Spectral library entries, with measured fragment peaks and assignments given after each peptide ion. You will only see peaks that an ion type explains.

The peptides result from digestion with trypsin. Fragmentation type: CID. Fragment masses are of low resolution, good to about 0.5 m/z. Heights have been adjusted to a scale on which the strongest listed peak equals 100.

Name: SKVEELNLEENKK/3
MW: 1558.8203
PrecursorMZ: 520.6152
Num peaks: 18
216.0 11 b2
297.1 5 b3-H2O
315.2 7 b3
380.6 2 y6^2
389.1 2 y3
400.7 2 b7^2
437.7 3 y7^2
494.4 10 y8^2
514.8 13 prec-H2O^3
558.8 9 y9^2
573.1 4 b5
623.2 24 y10^2
647.1 10 y5
648.1 3 y5 13C
673.2 100 y11^2
686.2 5 b6
687.3 3 b6 13C
760.2 7 y6
Posterior probability: 0.99